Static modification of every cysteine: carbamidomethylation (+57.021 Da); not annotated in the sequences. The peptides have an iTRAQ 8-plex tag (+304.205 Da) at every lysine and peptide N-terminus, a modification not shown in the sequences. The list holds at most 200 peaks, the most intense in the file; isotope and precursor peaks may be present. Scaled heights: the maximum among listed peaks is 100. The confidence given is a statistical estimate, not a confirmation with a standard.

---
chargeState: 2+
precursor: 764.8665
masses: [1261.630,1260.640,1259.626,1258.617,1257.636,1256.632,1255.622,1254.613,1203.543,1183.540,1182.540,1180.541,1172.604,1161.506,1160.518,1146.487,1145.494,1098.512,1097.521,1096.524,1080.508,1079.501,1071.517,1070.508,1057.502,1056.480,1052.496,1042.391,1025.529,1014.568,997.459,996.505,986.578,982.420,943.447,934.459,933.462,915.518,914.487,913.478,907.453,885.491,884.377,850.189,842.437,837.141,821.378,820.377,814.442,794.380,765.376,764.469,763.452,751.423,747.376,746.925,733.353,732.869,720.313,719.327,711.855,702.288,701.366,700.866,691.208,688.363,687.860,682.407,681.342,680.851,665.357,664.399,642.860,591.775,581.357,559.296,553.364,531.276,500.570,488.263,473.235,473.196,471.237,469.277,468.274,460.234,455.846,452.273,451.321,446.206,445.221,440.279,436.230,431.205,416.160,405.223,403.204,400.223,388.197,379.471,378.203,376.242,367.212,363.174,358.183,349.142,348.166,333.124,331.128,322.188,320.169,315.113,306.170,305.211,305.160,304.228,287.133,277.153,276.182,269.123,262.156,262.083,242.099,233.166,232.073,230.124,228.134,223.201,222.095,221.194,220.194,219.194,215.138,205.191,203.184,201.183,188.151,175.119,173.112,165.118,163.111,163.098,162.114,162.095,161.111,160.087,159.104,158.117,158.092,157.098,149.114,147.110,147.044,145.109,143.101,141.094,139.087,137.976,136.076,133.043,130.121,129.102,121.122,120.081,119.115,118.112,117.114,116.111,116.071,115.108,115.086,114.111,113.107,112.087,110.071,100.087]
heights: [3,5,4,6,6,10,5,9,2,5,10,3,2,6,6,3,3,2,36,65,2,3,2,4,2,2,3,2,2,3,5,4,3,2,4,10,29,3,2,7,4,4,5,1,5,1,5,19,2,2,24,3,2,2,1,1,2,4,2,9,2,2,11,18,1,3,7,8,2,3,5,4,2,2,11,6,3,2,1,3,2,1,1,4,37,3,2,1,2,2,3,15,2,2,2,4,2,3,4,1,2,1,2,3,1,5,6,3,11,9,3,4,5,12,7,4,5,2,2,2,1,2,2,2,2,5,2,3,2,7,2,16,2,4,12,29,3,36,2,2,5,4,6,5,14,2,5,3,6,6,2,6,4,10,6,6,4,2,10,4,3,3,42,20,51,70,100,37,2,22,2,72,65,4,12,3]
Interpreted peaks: 175.119 y1 +R, 322.188 y2 +F, 468.274 b1 +Y, 581.357 b2 +L, 682.407 b3 +T, 842.437 b4 +C, 913.478 b5 +A, 158.092 y1-NH3, 305.160 y2-NH3, 405.223 y3-CH4SO, 884.377 y7-CH4SO, 997.459 y8-CH4SO, 664.399 b3-H2O, 996.505 b6-CH4SO, 440.279 a1, 553.364 a2, 814.442 a4, 732.869 prec-CH4SO^2, 315.113 int TCA-H2O, 333.124 int TCA, 446.206 int LTCA, 112.087 imm(R-NH3), 133.043 imm(C(cam)), 136.076 imm(Y), 305.211 tag ion, 113.107 reporter, 114.111 reporter, 115.108 reporter, 116.111 reporter, 117.114 reporter, 118.112 reporter, 119.115 reporter, 121.122 reporter, 469.277 b1 iso1, 914.487 b5 iso1
Shortlist:
1) YLTCAM[+15.9949]M[+15.9949]FR (confidence 99%)
Mods: oxidation on M6 and oxidation on M7; Monoisotopic mass: 1527.7191 Da; Matched intensity: 48%; Bonds covered: 7 of 8; Precursor neutral mass: 1527.718 Da

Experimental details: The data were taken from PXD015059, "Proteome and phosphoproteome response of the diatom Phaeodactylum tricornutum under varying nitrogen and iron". This sample is of Phaeodactylum tricornutum origin. Sample details: material: cells. The peptides result from digestion with trypsin. Spectra from LTQ Orbitrap Velos.